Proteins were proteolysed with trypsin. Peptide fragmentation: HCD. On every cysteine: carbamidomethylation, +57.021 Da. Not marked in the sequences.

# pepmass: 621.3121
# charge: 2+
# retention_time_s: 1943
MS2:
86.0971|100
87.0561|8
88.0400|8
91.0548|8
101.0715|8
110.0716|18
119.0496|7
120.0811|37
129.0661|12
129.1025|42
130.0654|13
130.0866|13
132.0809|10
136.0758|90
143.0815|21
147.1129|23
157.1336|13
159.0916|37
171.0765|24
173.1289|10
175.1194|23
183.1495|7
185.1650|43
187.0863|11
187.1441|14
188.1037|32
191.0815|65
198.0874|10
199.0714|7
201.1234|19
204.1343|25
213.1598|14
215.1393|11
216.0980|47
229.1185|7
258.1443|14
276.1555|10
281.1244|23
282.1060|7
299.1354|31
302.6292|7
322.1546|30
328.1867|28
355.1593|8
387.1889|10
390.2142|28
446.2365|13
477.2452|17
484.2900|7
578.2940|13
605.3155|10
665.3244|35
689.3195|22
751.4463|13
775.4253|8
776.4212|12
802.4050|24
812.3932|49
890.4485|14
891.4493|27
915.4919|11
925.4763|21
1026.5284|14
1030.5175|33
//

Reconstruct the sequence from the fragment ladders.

The uncharged mass of the precursor at m/z 621.3121 (2+) is 1240.610 Da.

Stepping through the y ions from the C-terminus, beginning from water plus a proton (19.018):
y1 147.1129: +128.0951 = K
y2 204.1343: +57.0214 = G
y3 390.2142: +186.0799 = W
y4 477.2452: +87.0310 = S
y5 578.2940: +101.0488 = T
y6 665.3244: +87.0304 = S
y7 812.3932: +147.0688 = F
y8 925.4763: +113.0831 = L/I
y9 1026.5284: +101.0521 = T
MH+ - last y ion: 215.09 = possibly N + T, or Q + S (order not shown)

Combined: [215.09 Da]TLFSTSWGK. These steps give only the mass of each gap. Leu and Ile weigh the same, so both are written L.

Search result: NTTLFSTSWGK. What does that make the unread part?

NT accounts for the 215.09 gap (calc. 215.091).
Whole peptide: calculated 1240.609 Da, measured 1240.610.

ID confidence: very high
Fragment annotation:
147.1129,y1
204.1343,y2
390.2142,y3
477.2452,y4
578.2940,y5
665.3244,y6
812.3932,y7
925.4763,y8
1026.5284,y9
216.0980,b2
129.1025,y1-18
130.0866,y1-17
198.0874,b2-18
199.0714,b2-17
299.1354,b3-18
87.0561,a1
188.1037,a2
86.0971,immonium L/I
120.0811,immonium F
159.0916,immonium W
Likely also present: LVDLLNEGVDR, charge 2, m/z 621.84; its peaks: y1 175.1194, b2 213.1598, b3 328.1867, y4 446.2365, y6 689.3195, y7 802.4050, y8 915.4919, y9 1030.5175